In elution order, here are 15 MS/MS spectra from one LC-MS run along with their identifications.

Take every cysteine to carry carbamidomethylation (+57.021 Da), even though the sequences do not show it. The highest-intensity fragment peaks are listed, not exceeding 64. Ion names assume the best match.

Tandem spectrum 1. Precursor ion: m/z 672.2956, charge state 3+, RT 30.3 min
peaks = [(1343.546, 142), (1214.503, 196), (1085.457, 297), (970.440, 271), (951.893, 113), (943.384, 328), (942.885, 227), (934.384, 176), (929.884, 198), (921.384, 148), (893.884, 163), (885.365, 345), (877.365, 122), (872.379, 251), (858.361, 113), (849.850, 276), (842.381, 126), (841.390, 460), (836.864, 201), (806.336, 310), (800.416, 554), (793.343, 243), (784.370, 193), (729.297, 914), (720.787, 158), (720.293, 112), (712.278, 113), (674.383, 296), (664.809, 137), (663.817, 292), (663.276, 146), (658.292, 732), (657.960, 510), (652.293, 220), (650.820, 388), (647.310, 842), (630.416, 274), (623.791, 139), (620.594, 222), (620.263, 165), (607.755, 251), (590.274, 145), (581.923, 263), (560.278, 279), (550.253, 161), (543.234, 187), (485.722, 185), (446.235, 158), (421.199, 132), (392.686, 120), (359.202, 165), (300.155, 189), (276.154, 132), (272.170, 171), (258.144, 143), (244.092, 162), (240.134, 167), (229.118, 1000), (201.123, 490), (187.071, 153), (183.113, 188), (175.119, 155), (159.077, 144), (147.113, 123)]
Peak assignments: y1 +R = 175.119, y2 +P = 272.170, y3 +S = 359.202, y4 +S = 446.235, y5 +N = 560.278, y6 +S = 647.310, y7 +H = 784.370, y7++ = 392.686, y8 +G = 841.390, y8++ = 421.199, y9 +E = 970.440, y9++ = 485.722, y10 +D = 1085.457, y10++ = 543.234, y11 +E = 1214.503, y11++ = 607.755, y12 +E = 1343.546, y13++ +N = 729.297, y14++ +K = 793.343, y15++ +S = 836.864, y16++ +A = 872.379, y16+++ = 581.923, y17++ +D = 929.884, y17+++ = 620.263, y12-H2O++ = 663.276, y13-H2O++ = 720.293, y13-NH3++ = 720.787, y17-NH3++ = 921.384, internal-AS = 159.077, internal-DA = 187.071, internal-NE = 244.092, y17+++ isotope = 620.594
Leading candidate: (carb)-IDASKNEEDEGHSNSSPR
How sure: very likely
Modified residues: carbamylation on the N-terminus | Chemical formula: C78H123N27O36 | Share of listed intensity explained: 47%

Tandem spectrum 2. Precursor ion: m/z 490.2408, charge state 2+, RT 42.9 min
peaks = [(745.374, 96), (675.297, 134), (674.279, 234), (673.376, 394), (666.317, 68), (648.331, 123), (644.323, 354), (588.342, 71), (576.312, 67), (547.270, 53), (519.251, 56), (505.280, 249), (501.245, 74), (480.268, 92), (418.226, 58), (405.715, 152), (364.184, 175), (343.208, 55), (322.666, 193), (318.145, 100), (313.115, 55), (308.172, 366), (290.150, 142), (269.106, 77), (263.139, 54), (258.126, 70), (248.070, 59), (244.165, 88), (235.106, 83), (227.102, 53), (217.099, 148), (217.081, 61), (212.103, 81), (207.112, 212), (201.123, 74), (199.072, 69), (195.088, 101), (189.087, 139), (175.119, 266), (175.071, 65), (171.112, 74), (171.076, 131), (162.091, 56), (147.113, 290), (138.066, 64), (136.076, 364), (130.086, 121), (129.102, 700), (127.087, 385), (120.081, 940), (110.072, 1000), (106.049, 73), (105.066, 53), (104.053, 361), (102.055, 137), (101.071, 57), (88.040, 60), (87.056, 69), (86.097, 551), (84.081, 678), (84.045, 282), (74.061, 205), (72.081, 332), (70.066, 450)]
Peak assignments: y1 +K = 147.113, y4 +Q(deam)AA = 418.226, y5 +E = 547.270, y6 +P = 644.323, y6++ = 322.666, y7 +T = 745.374, b2 +FS = 235.106, y1-H2O = 129.102, y1-NH3 = 130.086, y2-NH3 = 201.123, y7-H2O++ = 364.184, b2-H2O = 217.099, b3-H2O = 318.145, a2 = 207.112, imm P = 70.066, imm T = 74.061, imm E-H2O = 84.045, imm K-NH3 = 84.081, imm E = 102.055, imm F = 120.081
Leading candidate: FSTPEQ(deam)AAK
How sure: near certain
Modified residues: deamidation on Q6 | Chemical formula: C43H66N10O16 | Share of listed intensity explained: 43%

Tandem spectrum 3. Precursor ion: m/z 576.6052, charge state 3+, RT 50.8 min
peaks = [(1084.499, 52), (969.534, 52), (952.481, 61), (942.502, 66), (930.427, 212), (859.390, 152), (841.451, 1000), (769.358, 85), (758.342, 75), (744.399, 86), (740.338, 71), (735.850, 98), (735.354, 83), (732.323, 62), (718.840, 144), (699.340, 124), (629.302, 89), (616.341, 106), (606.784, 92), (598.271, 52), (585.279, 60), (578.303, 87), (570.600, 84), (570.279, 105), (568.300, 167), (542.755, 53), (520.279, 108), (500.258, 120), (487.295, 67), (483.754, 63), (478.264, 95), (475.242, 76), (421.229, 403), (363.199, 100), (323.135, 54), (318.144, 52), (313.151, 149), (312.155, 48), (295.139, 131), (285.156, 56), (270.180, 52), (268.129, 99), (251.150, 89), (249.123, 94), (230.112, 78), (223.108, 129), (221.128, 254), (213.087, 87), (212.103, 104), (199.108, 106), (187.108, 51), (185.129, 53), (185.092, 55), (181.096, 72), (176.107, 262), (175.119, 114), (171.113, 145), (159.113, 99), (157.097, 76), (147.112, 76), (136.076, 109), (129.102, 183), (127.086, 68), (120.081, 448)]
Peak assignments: y1 +R = 175.119, y3 +ST = 363.199, y4 +H = 500.258, y5 +E = 629.302, y6 +E = 758.342, y7 +T = 859.390, y8 +A = 930.427, y12++ = 718.840, y13++ +T = 769.358, y6-H2O = 740.338, y10-NH3++ = 585.279, precursor-H2O+++ = 570.600, imm F = 120.081, imm Y = 136.076
Leading candidate: (carb)-FTSYQKATEEHSTR
How sure: near certain
Modified residues: carbamylation on the N-terminus | Chemical formula: C73H110N22O27 | Share of listed intensity explained: 24%

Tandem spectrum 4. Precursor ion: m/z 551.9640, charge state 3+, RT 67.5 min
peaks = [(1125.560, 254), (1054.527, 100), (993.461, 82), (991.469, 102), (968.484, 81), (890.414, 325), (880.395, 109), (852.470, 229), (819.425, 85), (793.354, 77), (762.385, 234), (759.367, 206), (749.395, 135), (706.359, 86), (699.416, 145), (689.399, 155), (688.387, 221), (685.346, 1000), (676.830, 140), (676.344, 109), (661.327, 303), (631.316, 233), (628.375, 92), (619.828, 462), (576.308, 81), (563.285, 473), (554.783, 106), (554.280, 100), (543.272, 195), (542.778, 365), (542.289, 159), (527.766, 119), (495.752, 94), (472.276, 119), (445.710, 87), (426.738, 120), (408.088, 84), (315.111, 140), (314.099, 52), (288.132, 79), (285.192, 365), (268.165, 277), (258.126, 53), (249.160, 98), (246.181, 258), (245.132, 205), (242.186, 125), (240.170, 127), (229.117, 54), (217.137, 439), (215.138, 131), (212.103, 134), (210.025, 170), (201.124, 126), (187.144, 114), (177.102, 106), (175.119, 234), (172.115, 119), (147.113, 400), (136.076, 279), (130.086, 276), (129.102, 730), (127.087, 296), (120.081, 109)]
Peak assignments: y1 +K = 147.113, y2 +V = 246.181, y4 +PE = 472.276, y5 +R = 628.375, y7 +SH = 852.470, y7++ = 426.738, y9 +SD = 1054.527, y9++ = 527.766, y10 +A = 1125.560, y10++ = 563.285, y11++ +I = 619.828, y12++ +M = 685.346, y13++ +K = 749.395, b2 +(carb)-IK = 285.192, y1-NH3 = 130.086, y10-H2O++ = 554.280, y12-H2O++ = 676.344, y12-NH3++ = 676.830, b2-NH3 = 268.165, a1 = 129.102, internal-EV-CO = 201.124, internal-MI-CO = 217.137, internal-EV = 229.117, internal-MI = 245.132, y10-H2O++ isotope = 554.783
Leading candidate: (carb)-IKMIASDSHRPEVK
How sure: near certain
Modified residues: carbamylation on the N-terminus | Chemical formula: C70H120N22O22S | Share of listed intensity explained: 53%

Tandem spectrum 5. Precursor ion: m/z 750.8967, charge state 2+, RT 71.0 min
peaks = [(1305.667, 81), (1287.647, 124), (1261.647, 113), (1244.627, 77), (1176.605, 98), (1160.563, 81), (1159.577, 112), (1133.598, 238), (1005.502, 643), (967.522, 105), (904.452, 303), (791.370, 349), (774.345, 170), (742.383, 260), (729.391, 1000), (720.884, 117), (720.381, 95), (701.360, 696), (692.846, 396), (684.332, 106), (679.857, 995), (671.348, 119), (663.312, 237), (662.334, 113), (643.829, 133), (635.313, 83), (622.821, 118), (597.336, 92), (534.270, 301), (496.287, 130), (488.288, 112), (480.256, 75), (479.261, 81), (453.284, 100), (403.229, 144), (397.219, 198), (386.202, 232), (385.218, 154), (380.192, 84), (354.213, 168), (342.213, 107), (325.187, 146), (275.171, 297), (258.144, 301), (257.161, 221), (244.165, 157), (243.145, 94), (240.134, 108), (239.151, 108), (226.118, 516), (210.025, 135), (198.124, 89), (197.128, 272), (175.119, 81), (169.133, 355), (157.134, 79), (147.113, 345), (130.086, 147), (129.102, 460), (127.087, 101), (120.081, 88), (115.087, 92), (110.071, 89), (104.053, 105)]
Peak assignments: y1 +K = 147.113, y2 +Q = 275.171, y3 +Q = 403.229, y4 +M = 534.270, y5 +E = 663.312, y6 +Q = 791.370, y7 +I = 904.452, y8 +T = 1005.502, y9 +K = 1133.598, y10 +Q = 1261.647, y11++ +P = 679.857, b2 +(carb)-VP = 240.134, b4 +QK = 496.287, b5 +T = 597.336, b8 +IQE = 967.522, y1-H2O = 129.102, y1-NH3 = 130.086, y2-H2O = 257.161, y2-NH3 = 258.144, y3-H2O = 385.218, y3-NH3 = 386.202, y6-NH3 = 774.345, y10-NH3 = 1244.627, y10-NH3++ = 622.821, y11-NH3++ = 671.348, b4-NH3 = 479.261, a1 = 115.087, precursor-NH3++ = 742.383, internal-PQ-CO = 198.124, internal-PQ = 226.118, internal-PQK = 354.213, imm M = 104.053
Leading candidate: (carb)-VPQKTIQEMQQK
How sure: near certain
Modified residues: carbamylation on the N-terminus | Chemical formula: C63H109N19O21S | Share of listed intensity explained: 58%

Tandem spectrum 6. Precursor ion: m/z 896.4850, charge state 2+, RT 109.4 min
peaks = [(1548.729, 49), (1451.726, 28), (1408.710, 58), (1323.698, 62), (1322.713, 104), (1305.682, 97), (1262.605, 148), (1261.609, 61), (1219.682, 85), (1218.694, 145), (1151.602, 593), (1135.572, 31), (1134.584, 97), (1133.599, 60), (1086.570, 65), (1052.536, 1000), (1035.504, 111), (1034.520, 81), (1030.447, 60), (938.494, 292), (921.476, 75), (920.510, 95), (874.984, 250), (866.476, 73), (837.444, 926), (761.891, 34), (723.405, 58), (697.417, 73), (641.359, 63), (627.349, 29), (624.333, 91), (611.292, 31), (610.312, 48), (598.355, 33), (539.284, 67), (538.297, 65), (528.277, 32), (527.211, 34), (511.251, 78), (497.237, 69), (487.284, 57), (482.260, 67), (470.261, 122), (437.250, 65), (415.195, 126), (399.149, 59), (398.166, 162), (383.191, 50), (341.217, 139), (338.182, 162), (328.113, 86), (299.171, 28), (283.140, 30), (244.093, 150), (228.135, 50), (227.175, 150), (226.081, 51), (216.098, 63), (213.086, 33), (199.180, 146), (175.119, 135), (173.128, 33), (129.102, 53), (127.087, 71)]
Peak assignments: y1 +R = 175.119, y2 +Y = 338.182, y3 +V = 437.250, y4 +T = 538.297, y7 +PTT = 837.444, y8 +T = 938.494, y9 +N = 1052.536, y10 +V = 1151.602, y11 +K(carb) = 1322.713, b2 +IL = 227.175, b3 +N = 341.217, b4 +E = 470.261, b5 +K(carb) = 641.359, y9-H2O = 1034.520, y9-NH3 = 1035.504, y10-H2O = 1133.599, y10-NH3 = 1134.584, y11-NH3 = 1305.682, b5-NH3 = 624.333, b6-NH3 = 723.405, a2 = 199.180, internal-NT = 216.098, internal-NE-H2O = 226.081, internal-LN = 228.135, internal-NE = 244.093, internal-NEK(carb) = 415.195, internal-LNEK(carb) = 528.277
Leading candidate: ILNEK(carb)VNTPTTTVYR
How sure: near certain
Modified residues: carbamylation on K5 | Chemical formula: C78H130N22O26 | Share of listed intensity explained: 67%

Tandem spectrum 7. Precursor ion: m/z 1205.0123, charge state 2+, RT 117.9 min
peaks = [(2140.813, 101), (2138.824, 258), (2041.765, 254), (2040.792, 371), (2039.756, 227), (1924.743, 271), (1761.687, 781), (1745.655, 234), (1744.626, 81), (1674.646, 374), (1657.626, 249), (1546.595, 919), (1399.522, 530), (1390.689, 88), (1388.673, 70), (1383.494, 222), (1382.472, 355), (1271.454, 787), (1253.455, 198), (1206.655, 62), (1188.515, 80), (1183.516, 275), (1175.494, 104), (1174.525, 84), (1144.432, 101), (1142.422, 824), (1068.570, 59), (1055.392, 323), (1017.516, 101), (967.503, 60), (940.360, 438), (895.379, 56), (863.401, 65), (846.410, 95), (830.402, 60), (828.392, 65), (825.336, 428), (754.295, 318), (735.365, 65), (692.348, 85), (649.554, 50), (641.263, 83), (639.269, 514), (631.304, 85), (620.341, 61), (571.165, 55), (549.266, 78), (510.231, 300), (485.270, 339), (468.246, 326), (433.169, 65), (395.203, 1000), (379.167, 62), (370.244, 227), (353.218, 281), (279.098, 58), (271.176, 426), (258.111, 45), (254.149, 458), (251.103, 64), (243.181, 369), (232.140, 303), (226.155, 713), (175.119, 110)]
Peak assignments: y1 +R = 175.119, y2 +G = 232.140, y3 +Y = 395.203, y4 +D = 510.231, y5 +E = 639.269, y6 +D = 754.295, y7 +A = 825.336, y8 +D = 940.360, y9 +D = 1055.392, y10 +S = 1142.422, y11 +E = 1271.454, y12 +Q = 1399.522, y13 +F = 1546.595, y14 +Q = 1674.646, y15 +S = 1761.687, y16 +Y = 1924.743, y17 +D = 2039.756, y18 +V = 2138.824, b2 +(carb)-KV = 271.176, b3 +V = 370.244, b4 +D = 485.270, b6 +YS = 735.365, y11-H2O = 1253.455, y14-NH3 = 1657.626, b2-NH3 = 254.149, b3-NH3 = 353.218, b4-NH3 = 468.246, b5-NH3 = 631.304, a2 = 243.181, internal-YS = 251.103, internal-DY = 279.098
Leading candidate: (carb)-KVVDYSQFQESDDADEDYGR
How sure: near certain
Modified residues: carbamylation on the N-terminus | Chemical formula: C101H145N27O42 | Share of listed intensity explained: 73%

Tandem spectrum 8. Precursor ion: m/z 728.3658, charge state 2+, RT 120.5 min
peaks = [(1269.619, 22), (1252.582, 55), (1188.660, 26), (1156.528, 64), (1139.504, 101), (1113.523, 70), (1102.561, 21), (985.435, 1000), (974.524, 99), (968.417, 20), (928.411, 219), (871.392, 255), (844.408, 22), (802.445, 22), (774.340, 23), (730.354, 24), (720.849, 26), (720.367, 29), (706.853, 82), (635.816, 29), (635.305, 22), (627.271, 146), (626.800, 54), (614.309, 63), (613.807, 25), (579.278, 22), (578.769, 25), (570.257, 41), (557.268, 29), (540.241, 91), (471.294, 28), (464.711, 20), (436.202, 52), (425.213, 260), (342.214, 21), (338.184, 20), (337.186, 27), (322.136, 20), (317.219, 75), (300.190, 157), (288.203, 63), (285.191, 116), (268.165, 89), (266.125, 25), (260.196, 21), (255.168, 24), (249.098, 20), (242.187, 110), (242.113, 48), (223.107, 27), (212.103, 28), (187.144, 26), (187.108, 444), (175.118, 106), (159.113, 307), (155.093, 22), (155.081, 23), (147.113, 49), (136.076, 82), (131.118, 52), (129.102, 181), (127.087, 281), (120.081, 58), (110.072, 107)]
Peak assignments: y1 +R = 175.118, y2 +Y = 338.184, y3 +S = 425.213, y4 +D = 540.241, y5 +S = 627.271, y6 +F = 774.340, y7 +P = 871.392, y7++ = 436.202, y8 +G = 928.411, y8++ = 464.711, y9 +G = 985.435, y10 +K(carb) = 1156.528, y10++ = 578.769, y11 +L = 1269.619, y11++ = 635.305, b2 +SV = 187.108, b3 +L = 300.190, b4 +K(carb) = 471.294, y9-NH3 = 968.417, y10-NH3 = 1139.504, y10-NH3++ = 570.257, y11-NH3 = 1252.582, y11-NH3++ = 626.800, a2 = 159.113, internal-GP-CO = 127.087, internal-GP = 155.081, internal-GGP = 212.103, internal-LK(carb) = 285.191, internal-LK(carb)G = 342.214, imm F = 120.081, imm Y = 136.076
Leading candidate: SVLK(carb)GGPFSDSYR
How sure: very likely
Modified residues: carbamylation on K4 | Chemical formula: C64H98N18O21 | Share of listed intensity explained: 72%

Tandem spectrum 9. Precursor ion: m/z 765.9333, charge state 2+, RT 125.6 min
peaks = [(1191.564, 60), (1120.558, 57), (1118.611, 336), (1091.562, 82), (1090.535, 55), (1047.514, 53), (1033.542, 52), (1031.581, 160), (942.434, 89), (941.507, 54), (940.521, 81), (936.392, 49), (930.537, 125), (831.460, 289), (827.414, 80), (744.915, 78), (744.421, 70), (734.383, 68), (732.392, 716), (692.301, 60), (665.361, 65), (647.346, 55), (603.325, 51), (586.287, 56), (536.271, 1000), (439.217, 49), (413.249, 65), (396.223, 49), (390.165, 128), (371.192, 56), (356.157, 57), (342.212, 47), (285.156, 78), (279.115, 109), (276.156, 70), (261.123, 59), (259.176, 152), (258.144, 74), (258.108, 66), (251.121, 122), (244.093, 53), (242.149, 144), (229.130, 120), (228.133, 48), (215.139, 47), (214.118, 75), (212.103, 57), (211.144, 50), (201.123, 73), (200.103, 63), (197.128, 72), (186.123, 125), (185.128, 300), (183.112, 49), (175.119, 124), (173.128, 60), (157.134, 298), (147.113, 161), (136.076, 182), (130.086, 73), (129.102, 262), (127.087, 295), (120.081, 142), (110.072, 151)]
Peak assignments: y1 +K = 147.113, y2 +E = 276.156, y3 +Y = 439.217, y4 +P = 536.271, y6 +PV = 732.392, y7 +V = 831.460, y8 +V = 930.537, y9 +T = 1031.581, y10 +S = 1118.611, b2 +(carb)-AL = 228.133, b3 +G = 285.156, b4 +K = 413.249, y1-H2O = 129.102, y1-NH3 = 130.086, y2-H2O = 258.144, b4-NH3 = 396.223, internal-TV-CO = 173.128, internal-TV-H2O = 183.112, internal-GK = 186.123, internal-VP = 197.128, internal-TV = 201.123, internal-PY = 261.123, internal-PYE = 390.165, internal-PVPYE = 586.287, imm Y = 136.076
Leading candidate: (carb)-ALGKSTVVPVPYEK
How sure: near certain
Modified residues: carbamylation on the N-terminus | Chemical formula: C70H115N17O21 | Share of listed intensity explained: 54%

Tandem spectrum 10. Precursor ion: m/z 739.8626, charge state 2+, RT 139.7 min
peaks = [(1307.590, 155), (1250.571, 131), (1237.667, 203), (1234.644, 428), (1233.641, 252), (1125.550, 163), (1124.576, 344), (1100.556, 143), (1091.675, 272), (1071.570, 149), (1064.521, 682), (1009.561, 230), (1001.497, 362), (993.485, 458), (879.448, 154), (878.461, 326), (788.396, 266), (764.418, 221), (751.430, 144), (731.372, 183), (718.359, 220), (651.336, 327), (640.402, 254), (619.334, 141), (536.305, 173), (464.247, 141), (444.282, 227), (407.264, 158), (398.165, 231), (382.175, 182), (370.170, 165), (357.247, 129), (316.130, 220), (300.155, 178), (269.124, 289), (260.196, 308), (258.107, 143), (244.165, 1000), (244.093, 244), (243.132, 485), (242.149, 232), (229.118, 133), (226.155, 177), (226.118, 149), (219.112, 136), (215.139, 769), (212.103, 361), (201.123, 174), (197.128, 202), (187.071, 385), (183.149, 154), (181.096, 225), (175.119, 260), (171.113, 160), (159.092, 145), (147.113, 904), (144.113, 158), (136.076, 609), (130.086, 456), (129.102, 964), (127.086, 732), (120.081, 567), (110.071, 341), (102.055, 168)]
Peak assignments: y1 +K = 147.113, y2 +L = 260.196, y3 +F = 407.264, y4 +E = 536.305, y5 +D = 651.336, y6 +L = 764.418, y7 +N = 878.461, y8 +D = 993.485, y9 +A = 1064.521, y11 +GE = 1250.571, y12 +G = 1307.590, y1-H2O = 129.102, y1-NH3 = 130.086, b2-NH3 = 212.103, b3-NH3 = 269.124, b4-NH3 = 398.165, a1 = 144.113, internal-GGE = 244.093, internal-GEA = 258.107, imm E = 102.055, imm F = 120.081
Leading candidate: (carb)-KGGEADNLDEFLK
How sure: near certain
Modified residues: carbamylation on the N-terminus | Chemical formula: C63H99N17O24 | Share of listed intensity explained: 39%

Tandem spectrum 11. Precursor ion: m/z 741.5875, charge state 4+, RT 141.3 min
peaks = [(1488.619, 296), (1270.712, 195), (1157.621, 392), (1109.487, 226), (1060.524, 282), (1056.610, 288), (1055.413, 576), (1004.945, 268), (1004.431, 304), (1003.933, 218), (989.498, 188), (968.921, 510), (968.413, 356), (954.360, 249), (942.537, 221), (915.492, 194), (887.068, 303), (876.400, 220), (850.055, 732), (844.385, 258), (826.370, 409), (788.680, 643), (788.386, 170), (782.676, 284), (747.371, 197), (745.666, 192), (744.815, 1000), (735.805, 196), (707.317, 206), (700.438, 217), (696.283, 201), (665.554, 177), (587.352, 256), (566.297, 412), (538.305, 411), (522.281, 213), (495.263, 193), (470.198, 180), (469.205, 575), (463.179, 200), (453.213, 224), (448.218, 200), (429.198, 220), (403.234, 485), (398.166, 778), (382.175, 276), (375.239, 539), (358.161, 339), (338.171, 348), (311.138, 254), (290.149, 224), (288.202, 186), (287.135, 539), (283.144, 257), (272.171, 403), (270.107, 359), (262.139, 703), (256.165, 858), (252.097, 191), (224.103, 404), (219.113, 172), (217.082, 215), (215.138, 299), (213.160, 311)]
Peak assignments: y2 +DK = 262.139, y6 = 696.283, y8 +EE = 954.360, y9 +T = 1055.413, y10+++ +H = 398.166, y14 = 1488.619, y14++ = 744.815, y18++ = 968.413, y19++ +A = 1003.933, y20+++ +L = 707.317, y21+++ +D = 745.666, y22+++ +E = 788.680, y23+++ +I = 826.370, y24+++ +A = 850.055, b2 +ES = 217.082, y14-H2O++ = 735.805, y21-NH3++ = 1109.487, b3-H2O = 270.107, b5-H2O = 469.205, internal-SAQ = 287.135, internal-IED = 358.161, internal-AIED = 429.198, internal-GFKD = 448.218, y18++ isotope = 968.921, y19++ isotope = 1004.431
Leading candidate: ESAQAIEDLAGFKDPAAGHTEESMTDDK
How sure: near certain
Modified residues: none | Chemical formula: C123H191N33O50S | Share of listed intensity explained: 48%

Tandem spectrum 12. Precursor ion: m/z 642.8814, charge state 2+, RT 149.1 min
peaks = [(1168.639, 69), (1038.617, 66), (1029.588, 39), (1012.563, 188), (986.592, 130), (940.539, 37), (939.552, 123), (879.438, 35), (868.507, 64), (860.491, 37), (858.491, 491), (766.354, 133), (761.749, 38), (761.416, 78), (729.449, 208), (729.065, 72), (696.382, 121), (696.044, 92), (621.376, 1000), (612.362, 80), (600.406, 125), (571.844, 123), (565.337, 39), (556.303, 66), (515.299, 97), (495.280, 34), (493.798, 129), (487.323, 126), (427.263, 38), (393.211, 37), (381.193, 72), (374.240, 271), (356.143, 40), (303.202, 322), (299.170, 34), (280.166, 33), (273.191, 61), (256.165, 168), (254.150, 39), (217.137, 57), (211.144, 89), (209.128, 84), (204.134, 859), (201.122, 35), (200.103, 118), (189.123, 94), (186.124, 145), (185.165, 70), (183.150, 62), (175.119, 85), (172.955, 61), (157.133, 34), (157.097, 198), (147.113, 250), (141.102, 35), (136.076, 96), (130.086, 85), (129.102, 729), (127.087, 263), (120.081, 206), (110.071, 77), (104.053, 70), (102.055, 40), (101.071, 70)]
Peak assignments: y1 +K = 147.113, y2 +G = 204.134, y3 +V = 303.202, y4 +A = 374.240, y5 +L = 487.323, y6 +L = 600.406, y7 +E = 729.449, y8 +E = 858.491, y9 +K = 986.592, y9++ = 493.798, y11++ +GV = 571.844, b2 +(carb)-VG = 200.103, b3 +V = 299.170, b4 +K = 427.263, b5 +E = 556.303, y1-H2O = 129.102, y1-NH3 = 130.086, y2-H2O = 186.124, imm E = 102.055
Leading candidate: (carb)-VGVKEELLAVGK
How sure: near certain
Modified residues: carbamylation on the N-terminus | Chemical formula: C57H101N15O18 | Share of listed intensity explained: 48%

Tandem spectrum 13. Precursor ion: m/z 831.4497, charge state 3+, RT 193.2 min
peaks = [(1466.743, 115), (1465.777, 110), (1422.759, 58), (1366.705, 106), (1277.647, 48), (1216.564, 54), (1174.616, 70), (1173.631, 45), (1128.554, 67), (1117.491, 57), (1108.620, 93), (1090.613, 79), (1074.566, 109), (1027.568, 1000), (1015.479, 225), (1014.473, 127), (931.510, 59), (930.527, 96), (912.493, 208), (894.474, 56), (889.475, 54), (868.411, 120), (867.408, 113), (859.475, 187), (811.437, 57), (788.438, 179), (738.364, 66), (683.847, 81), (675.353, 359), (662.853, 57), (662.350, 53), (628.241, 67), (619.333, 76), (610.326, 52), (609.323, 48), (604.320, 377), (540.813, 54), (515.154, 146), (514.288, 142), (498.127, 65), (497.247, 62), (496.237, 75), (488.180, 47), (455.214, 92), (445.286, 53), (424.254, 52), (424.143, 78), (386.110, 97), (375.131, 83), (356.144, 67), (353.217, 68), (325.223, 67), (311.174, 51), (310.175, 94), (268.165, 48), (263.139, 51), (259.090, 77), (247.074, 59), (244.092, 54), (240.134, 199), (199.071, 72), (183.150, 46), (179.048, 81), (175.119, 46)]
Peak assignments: y1 +R = 175.119, y5 = 604.320, y6 +A = 675.353, y7 +I = 788.438, y8 +A = 859.475, y9 +A = 930.527, y10 +P = 1027.568, y10++ = 514.288, b6 = 811.437, b7 +T = 912.493, b9 +PV = 1108.620, b10++ +E = 619.333, b11 +E = 1366.705, b11++ = 683.847, b12 +V = 1465.777, y14-NH3 = 1466.743, b7-H2O = 894.474, b9-H2O = 1090.613, b10-H2O++ = 610.326, internal-PAA = 240.134, internal-EE = 259.090, internal-VPA = 268.165, internal-PAAI = 353.217, internal-PAAIA = 424.254, internal-PVEE = 455.214
Leading candidate: (carb)-LEFLHKTPVEEVPAAIAPFQGR
How sure: near certain
Modified residues: carbamylation on the N-terminus | Chemical formula: C115H178N30O32 | Share of listed intensity explained: 58%

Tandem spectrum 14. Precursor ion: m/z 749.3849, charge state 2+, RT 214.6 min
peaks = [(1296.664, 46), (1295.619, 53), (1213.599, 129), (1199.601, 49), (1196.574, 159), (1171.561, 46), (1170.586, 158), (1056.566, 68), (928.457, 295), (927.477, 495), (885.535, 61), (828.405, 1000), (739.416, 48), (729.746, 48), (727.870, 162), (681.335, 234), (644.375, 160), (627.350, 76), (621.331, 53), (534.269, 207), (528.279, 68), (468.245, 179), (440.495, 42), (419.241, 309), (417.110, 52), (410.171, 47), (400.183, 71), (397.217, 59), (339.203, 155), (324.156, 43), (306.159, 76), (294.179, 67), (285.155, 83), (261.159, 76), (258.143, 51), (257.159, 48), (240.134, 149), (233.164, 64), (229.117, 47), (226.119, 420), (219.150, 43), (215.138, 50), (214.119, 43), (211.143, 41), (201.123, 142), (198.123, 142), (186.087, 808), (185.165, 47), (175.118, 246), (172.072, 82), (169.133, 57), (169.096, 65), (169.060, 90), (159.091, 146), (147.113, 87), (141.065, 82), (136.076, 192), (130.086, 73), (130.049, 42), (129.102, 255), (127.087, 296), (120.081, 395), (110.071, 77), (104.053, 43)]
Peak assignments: y1 +R = 175.118, y2 +M = 306.159, y3 +L = 419.241, y4 +D = 534.269, y5 +F = 681.335, y6 +F = 828.405, y7 +V = 927.477, y9 +DK(carb) = 1213.599, b2 +AN = 186.087, b3 +V = 285.155, b4 +D = 400.183, y9-NH3 = 1196.574, b2-NH3 = 169.060, a3 = 257.159, internal-DL-CO = 201.123, internal-NV = 214.119, internal-DL = 229.117, internal-FFD = 410.171, imm M = 104.053, imm F = 120.081
Leading candidate: ANVDK(carb)VFFDLMR
How sure: very likely
Modified residues: carbamylation on K5 | Chemical formula: C67H104N18O19S | Share of listed intensity explained: 51%

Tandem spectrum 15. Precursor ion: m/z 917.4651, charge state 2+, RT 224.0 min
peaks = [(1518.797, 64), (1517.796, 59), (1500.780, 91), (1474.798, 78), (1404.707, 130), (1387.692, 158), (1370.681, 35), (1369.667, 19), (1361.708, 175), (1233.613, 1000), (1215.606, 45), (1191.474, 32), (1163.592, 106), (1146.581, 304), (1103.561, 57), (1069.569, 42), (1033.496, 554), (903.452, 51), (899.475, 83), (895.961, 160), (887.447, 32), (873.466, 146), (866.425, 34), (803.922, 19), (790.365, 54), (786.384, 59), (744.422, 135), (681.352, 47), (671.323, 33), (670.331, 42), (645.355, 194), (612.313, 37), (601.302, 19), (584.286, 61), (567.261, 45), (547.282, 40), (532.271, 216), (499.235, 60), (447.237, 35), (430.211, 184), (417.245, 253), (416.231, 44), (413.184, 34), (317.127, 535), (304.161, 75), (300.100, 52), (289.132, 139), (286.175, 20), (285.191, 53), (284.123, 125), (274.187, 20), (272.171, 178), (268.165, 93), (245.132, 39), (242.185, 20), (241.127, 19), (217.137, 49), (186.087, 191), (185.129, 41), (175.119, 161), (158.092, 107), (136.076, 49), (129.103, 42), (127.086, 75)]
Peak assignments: y1 +R = 175.119, y2 +E = 304.161, y3 +L = 417.245, y4 +D = 532.271, y5 +L = 645.355, y6 +V = 744.422, y7 +E = 873.466, y8 +C = 1033.496, y9 +I = 1146.581, y10 +S = 1233.613, y11 +K(carb) = 1404.707, y12 +L = 1517.796, b2 +NA = 186.087, b3 +M = 317.127, b4 +L = 430.211, y10-H2O = 1215.606, y11-NH3 = 1387.692, y12-NH3 = 1500.780, b3-NH3 = 300.100, b4-NH3 = 413.184, b5-NH3 = 584.286, b6-H2O = 670.331, b6-NH3 = 671.323, a2 = 158.092, a3 = 289.132, internal-ML-CO = 217.137, internal-ML = 245.132, internal-LK(carb) = 285.191, internal-MLK(carb) = 416.231, y12 isotope = 1518.797
Leading candidate: NAMLK(carb)SICEVLDLER
How sure: near certain
Modified residues: carbamylation on K5 | Chemical formula: C76H132N22O26S2 | Share of listed intensity explained: 72%

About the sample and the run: Sample: Homo sapiens. Recorded for this sample: strain: LoVo. Protease used: trypsin. Which fragmentation method? HCD.